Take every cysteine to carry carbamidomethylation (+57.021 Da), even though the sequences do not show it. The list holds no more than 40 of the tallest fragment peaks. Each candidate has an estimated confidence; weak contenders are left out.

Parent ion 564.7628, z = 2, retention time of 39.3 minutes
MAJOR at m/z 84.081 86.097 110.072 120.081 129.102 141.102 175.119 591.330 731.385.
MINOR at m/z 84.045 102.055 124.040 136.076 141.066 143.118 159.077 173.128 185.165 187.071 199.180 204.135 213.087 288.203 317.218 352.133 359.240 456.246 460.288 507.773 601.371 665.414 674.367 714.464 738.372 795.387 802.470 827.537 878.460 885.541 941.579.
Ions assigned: {"175.119": "y1 +R", "288.203": "y2 +L", "359.240": "y3 +A", "460.288": "y4 +T", "591.330": "y5 +M", "738.372": "y6 +M[Oxidation]", "795.387": "y7 +G", "187.071": "b2 +GE", "674.367": "y6-CH4SO", "731.385": "y7-CH4SO", "878.460": "y8-CH4SO", "159.077": "a2", "352.133": "FGM[Oxidation] internal", "84.045": "imm. E-H2O", "86.097": "imm. L/I", "102.055": "imm. E", "120.081": "imm. F"}
Shortlist:
- GEFGM[Oxidation]MTALR, probability 98%
Mods: oxidation on M5 | Formula: C47H77N13O15S2 | Theoretical neutral mass: 1127.5104 Da | Precursor mass error: +0.6 ppm | Protein match: ATP-dependent 6-phosphofructokinase (pfkA, A0ABY6IBV3)

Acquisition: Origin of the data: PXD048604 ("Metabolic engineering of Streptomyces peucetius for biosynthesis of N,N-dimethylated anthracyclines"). The sample was obtained from Streptomyces peucetius subsp. caesius. Proteins were digested with trypsin. Note that the data were acquired on Q Exactive HF with HCD fragmentation.